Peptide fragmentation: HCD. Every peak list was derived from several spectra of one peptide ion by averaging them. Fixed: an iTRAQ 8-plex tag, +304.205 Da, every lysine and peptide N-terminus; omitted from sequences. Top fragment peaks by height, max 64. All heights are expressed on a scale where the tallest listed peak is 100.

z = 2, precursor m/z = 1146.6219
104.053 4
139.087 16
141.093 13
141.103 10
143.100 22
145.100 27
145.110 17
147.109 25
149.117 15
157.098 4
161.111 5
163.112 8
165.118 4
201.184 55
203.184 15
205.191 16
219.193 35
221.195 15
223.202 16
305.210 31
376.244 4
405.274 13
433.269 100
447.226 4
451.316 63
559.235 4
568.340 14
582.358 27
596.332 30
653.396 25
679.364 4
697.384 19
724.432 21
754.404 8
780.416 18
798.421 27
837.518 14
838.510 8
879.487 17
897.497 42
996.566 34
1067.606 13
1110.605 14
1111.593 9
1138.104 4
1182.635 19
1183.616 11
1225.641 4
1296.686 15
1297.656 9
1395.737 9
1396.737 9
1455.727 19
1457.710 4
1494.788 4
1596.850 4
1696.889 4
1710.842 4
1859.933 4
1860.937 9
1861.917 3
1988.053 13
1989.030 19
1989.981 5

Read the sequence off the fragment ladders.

A neutral mass of 2291.229 Da follows from the precursor at m/z 1146.6219 with charge 2+.

Starting from water plus a proton (19.018), the y series reads from the C-terminus:
y1 451.316: +432.298 = K(+304.21)
y2 582.358: +131.042 = M
y3 653.396: +71.038 = A
y4 724.432: +71.036 = A
y5 837.518: +113.086 = L/I
y? 1110.605: +273.087 = an unresolved gap
y? 1225.641: +115.036 = D
y? 1296.686: +71.045 = A
y? 1395.737: +99.051 = V
y? 1494.788: +99.051 = V
y? 1696.889: +202.101 = maybe T + T
End of the y ladder to MH+: 595.35 = an unresolved gap

Beginning at a proton (1.007), read the b ions from the N-terminus:
b1 433.269: +432.262 = Q with the terminal +304.21
b2 596.332: +163.063 = Y
b3 697.384: +101.052 = T
b4 798.421: +101.037 = T
b5 897.497: +99.076 = V
b6 996.566: +99.069 = V
b7 1067.606: +71.040 = A
b8 1182.635: +115.029 = D
b? 1455.727: +273.092 = perhaps S + W (order unknown)

Partial sequence: QYTTVVAD(273.092 Da)LAAMK. Any L could be I.

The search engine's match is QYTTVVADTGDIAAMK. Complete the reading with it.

- TGD: calculated 273.096, observed 273.092
Peptide mass: 2291.229 Da (calculated).

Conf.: 0.99
Identified fragments: 104.053 immonium M, 305.210 cleaved tag, 405.274 a1, 433.269 b1, 451.316 y1, 568.340 a2, 582.358 y2, 596.332 b2, 653.396 y3, 679.364 b3-H2O, 697.384 b3, 724.432 y4, 780.416 b4-H2O, 798.421 b4, 837.518 y5, 838.510 y5 13C, 879.487 b5-H2O, 897.497 b5, 996.566 b6, 1067.606 b7, 1110.605 y8, 1111.593 y8 13C, 1138.104 parent-NH3^2, 1182.635 b8, 1225.641 y9, 1296.686 y10, 1395.737 y11, 1396.737 y11 13C, 1455.727 b11, 1494.788 y12, 1696.889 y14